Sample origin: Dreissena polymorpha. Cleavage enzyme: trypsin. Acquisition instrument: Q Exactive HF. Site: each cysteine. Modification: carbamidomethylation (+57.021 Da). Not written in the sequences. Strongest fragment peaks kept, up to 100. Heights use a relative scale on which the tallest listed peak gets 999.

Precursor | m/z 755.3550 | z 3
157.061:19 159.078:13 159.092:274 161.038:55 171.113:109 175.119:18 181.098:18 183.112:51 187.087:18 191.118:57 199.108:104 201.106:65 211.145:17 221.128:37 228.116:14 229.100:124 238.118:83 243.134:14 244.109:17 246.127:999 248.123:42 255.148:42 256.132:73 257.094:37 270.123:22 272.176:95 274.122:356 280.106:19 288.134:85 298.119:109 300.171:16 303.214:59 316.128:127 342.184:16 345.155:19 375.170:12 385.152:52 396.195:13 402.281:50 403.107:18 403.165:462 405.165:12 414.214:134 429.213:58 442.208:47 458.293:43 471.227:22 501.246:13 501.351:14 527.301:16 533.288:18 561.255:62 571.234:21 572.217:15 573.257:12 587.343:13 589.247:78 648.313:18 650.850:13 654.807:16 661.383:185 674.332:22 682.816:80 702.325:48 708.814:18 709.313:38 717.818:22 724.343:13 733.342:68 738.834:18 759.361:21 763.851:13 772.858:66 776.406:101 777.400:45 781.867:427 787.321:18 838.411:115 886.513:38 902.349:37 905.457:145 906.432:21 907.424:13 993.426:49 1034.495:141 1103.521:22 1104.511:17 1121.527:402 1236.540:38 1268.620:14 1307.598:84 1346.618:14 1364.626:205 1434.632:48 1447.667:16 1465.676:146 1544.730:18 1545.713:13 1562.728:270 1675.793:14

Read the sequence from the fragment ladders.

The neutral mass calculated from the precursor m/z 755.3550 and charge 3+ is 2263.043 Da.

y ladder, read from the C-terminal end, beginning with water plus a proton (19.018):
y2 303.214: +284.196 = possibly K + R
y3 402.281: +99.067 = V
y4 501.351: +99.070 = V
y5 661.383: +160.032 = C(+57.02)
y6 776.406: +115.023 = D
y7 905.457: +129.051 = E
y8 1034.495: +129.038 = E
y9 1121.527: +87.032 = S
y10 1307.598: +186.071 = W
y11 1364.626: +57.028 = G
y12 1465.676: +101.050 = T
y13 1562.728: +97.052 = P
The last y ion falls 701.32 short of MH+, which corresponds to an unresolved gap

Reading the b ions from the N-terminus, with a proton (1.007) as the start:
b2 274.122: +273.115 = possibly C(+57.02) + L/I, or S + W
b3 403.165: +129.043 = E
b4 589.247: +186.082 = W
b5 702.325: +113.078 = L/I

Reading, N- to C-terminus: <gap 273.115>EWLPTGWSEEDCVV<gap 284.196> (unresolved stretches are given as masses). L stands for leucine or isoleucine, which have the same mass.

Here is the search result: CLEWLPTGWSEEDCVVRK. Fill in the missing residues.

C[Carbamidomethyl]L weighs 273.115, for the gap of 273.115.
RK weighs 284.196, for the gap of 284.196.
Whole peptide: calculated 2263.040 Da, measured 2263.043.

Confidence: confident
Fragment matches: y2 at 303.214, y3 at 402.281, y4 at 501.351, y5 at 661.383, y6 at 776.406, y7 at 905.457, y8 at 1034.495, y9 at 1121.527, y10 at 1307.598, y11 at 1364.626, y11^2 at 682.816, y12 at 1465.676, y12^2 at 733.342, y13 at 1562.728, y13^2 at 781.867, y14^2 at 838.411, b2 at 274.122, b3 at 403.165, b4 at 589.247, b5 at 702.325, y9-18 at 1103.521, y11-18 at 1346.618, y12-18 at 1447.667, y12-18^2 at 724.343, y13-18 at 1544.730, y13-17 at 1545.713, y13-18^2 at 772.858, b3-18 at 385.152, b4-18 at 571.234, a2 at 246.127, a3 at 375.170, a5 at 674.332, TG internal at 159.078, PT-28 internal at 171.113, PT-18 internal at 181.098, PT internal at 199.108, LP internal at 211.145, PTG-18 internal at 238.118, LE internal at 243.134, GW internal at 244.109, PTG internal at 256.132, WL-28 internal at 272.176, EW-28 internal at 288.134, EW-18 internal at 298.119, WL internal at 300.171, EW internal at 316.128, TGW internal at 345.155, LEW internal at 429.213, PTGW internal at 442.208, imm(W) at 159.092